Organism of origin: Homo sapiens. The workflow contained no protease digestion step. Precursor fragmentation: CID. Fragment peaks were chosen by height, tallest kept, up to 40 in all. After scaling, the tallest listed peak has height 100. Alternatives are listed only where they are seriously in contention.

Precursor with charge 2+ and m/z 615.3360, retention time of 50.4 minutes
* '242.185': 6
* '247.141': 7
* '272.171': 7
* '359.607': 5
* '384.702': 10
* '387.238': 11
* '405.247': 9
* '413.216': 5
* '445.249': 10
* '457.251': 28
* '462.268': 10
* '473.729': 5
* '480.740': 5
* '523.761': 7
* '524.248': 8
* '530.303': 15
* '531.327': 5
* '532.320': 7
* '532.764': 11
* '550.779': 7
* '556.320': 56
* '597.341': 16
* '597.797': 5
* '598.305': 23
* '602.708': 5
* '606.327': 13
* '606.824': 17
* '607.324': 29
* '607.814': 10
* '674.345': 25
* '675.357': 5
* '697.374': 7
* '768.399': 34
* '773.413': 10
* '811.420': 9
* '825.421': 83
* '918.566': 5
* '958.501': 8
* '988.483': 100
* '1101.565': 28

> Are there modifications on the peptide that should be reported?
No modification to report.

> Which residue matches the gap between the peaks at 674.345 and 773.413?
The spacing of 99.068 matches valine (V), whose residue mass is 99.068.

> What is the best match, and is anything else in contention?
KLYGPDVGQPR (prob. 0.99)

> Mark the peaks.
988.483,y(9)
825.421,y(8)
556.320,y(5)
768.399,y(7)
457.251,y(4)
1101.565,y(10)
674.345,b(6)
606.824,prec-NH3^2+
606.327,prec-H2O^2+
387.238,b(3)-H2O
445.249,b(4)-NH3
384.702,y(7)^2+
462.268,b(4)
773.413,b(7)
405.247,b(3)
958.501,b(9)
272.171,y(2)
242.185,b(2)
413.216,y(8)^2+

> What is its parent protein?
Heparanase (HPSE, Q9Y251), residues 262 to 272.

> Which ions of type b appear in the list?
b2, b3, b4, b6, b7 and b9.

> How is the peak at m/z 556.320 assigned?
The peak at m/z 556.320 belongs to y(5), i.e. the last 5 residues (VGQPR), charge 1+.